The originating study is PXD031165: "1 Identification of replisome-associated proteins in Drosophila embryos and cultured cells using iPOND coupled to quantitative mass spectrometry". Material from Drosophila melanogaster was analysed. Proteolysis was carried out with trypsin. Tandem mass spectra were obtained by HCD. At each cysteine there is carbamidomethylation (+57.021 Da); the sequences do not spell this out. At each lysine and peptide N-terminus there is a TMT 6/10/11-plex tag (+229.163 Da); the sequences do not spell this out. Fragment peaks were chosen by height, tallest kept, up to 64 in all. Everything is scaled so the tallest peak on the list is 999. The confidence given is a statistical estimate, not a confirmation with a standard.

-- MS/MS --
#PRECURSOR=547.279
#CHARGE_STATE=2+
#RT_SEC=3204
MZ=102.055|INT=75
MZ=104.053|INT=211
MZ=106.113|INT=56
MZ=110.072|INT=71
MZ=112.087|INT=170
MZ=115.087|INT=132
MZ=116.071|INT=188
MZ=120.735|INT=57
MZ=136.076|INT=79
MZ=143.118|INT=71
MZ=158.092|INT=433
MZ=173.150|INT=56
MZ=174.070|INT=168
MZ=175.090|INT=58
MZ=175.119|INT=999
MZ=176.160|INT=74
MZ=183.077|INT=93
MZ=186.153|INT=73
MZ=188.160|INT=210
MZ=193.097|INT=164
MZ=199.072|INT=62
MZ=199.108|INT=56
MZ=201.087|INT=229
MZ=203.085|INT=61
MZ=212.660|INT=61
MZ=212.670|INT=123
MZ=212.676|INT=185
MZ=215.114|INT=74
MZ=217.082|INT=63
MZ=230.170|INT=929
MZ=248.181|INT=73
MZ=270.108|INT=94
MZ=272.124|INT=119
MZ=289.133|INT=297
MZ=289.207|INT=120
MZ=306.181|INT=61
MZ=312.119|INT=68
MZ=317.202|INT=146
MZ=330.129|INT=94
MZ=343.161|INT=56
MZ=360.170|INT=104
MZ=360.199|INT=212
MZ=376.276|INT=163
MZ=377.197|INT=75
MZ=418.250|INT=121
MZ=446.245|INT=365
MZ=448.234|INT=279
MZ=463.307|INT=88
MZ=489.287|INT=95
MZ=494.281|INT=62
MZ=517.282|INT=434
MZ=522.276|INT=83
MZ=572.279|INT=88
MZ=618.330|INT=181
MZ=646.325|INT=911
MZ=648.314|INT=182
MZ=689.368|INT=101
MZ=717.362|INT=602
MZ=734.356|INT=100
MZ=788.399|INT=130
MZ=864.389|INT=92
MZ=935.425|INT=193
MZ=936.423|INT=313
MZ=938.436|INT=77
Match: SEAEAAMR
Est. probability: 99%
Chemical formula: C41[13C]4H77N12[15N]O16S
Matched intensity: 68%
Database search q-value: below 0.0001
Species: Drosophila melanogaster
Observed mass: 1092.543 Da
Order not fixed by the main ion series: none
Assigned peaks: 175.119 (y1); 377.197 (y3); 448.234 (y4); 648.314 (y6); 317.202 (b1); 446.245 (b2); 517.282 (b3); 646.325 (b4); 717.362 (b5); 788.399 (b6); 158.092 (y1-17); 289.133 (y2-17); 360.170 (y3-17); 289.207 (a1); 418.250 (a2); 489.287 (a3); 618.330 (a4); 689.368 (a5); 175.090 (int(AM-28)); 183.077 (int(EA-18)); 201.087 (int(EA)); 203.085 (int(AM)); 272.124 (int(AEA)); 312.119 (int(EAE-18)); 330.129 (int(EAE)); 343.161 (int(AEAA)); 102.055 (E immonium); 104.053 (M immonium); 112.087 (R-17 immonium); 230.170 (whole tag)